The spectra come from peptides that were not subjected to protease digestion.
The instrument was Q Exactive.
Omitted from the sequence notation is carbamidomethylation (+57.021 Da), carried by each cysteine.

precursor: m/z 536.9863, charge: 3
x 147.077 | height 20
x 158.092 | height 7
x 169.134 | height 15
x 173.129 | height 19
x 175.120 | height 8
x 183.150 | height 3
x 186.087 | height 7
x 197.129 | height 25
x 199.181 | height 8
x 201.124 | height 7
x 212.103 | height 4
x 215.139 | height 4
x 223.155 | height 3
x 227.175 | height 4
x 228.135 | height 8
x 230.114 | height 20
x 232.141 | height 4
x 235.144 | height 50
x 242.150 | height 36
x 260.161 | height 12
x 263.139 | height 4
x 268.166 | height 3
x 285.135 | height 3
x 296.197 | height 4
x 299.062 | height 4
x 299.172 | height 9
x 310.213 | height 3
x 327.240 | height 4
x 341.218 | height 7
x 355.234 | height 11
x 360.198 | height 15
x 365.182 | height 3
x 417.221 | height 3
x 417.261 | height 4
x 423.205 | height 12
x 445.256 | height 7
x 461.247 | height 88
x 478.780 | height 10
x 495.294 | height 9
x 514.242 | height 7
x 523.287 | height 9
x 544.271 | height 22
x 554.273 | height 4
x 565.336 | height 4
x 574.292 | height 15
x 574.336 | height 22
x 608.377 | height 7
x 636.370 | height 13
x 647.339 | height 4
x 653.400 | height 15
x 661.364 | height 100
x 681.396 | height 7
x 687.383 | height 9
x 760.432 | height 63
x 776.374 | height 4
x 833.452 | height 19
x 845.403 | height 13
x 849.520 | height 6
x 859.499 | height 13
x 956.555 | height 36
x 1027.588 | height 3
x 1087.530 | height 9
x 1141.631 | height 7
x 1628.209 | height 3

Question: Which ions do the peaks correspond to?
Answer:
y1-NH3	158.092
int(PV-CO)	169.134
int(SI-CO)	173.129
y1	175.120
int(NA)	186.087
int(PV)	197.129
int(LL-CO)	199.181
int(SI)	201.124
int(TQ-H2O)	212.103
int(IT)	215.139
int(LL)	227.175
int(LN)	228.135
int(TQ)	230.114
y2	232.141
b3	242.150
int(APV)	268.166
int(PVV)	296.197
int(LNA)	299.172
a4	327.240
int(LLN)	341.218
b4	355.234
y3	360.198
y4	461.247
y9^2+	478.780
b6-NH3	565.336
y5	574.336
b7-NH3	636.370
b7	653.400
y6	661.364
y7	760.432
b9	849.520
y8	859.499
y9	956.555
y10	1027.588
y11	1141.631

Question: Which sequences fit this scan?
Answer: GALLLNAPVVSITQGR
Confidence in the match: near certain